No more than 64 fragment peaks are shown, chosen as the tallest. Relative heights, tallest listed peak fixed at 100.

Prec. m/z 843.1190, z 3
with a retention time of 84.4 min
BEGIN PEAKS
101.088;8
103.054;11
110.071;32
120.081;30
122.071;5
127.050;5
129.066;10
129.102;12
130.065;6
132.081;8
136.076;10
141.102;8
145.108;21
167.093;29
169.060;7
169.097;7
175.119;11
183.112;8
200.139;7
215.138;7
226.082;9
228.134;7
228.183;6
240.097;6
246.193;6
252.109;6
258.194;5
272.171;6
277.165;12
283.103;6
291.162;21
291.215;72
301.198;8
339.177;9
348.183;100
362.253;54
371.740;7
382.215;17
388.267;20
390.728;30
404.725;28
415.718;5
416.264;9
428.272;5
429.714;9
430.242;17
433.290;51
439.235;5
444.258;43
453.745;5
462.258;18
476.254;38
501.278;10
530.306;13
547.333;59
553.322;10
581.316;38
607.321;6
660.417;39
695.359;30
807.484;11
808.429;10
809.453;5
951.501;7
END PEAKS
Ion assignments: y1 +K[+144.1021] 291.215; y2 +A 362.253; y3 +A 433.290; y4 +N 547.333; y5 +I 660.417; y6 +F 807.484; b1 +[+144.1021]-L 258.194; b3 +GE 444.258; b4 +H 581.316; b4(2+) 291.162; b5 +N 695.359; b5(2+) 348.183; b6(2+) +I 404.725; b7 +E[+14.0157] 951.501; b7(2+) 476.254; y4-NH3 530.306; b5-H2O(2+) 339.177; a3 416.264; a4 553.322; internal NI-CO 200.139; internal NI 228.134; internal HN 252.109; H immonium 110.071; F immonium 120.081; intact tag 145.108
What it could be: {"[+144.1021]-LGEHNIE[+14.0157]VLEGNEQFINAAK[+144.1021]": 0.90}
Modified residues: an iTRAQ 4-plex tag on the N-terminus, methylation on E7 and an iTRAQ 4-plex tag on K20 | Formula: C106[13C]6H179N29[15N]2O35 | Theoretical neutral mass: 2526.3322 Da | Error: +1.2 ppm | Backbone bonds with an ion: 12 of 19 | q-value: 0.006 | Stretches of unproven order: G2-E3, V8-Q14

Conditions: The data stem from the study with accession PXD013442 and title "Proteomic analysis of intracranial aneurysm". The material is from Homo sapiens. The digestion used trypsin. Instrument and fragmentation method: LTQ Orbitrap, HCD.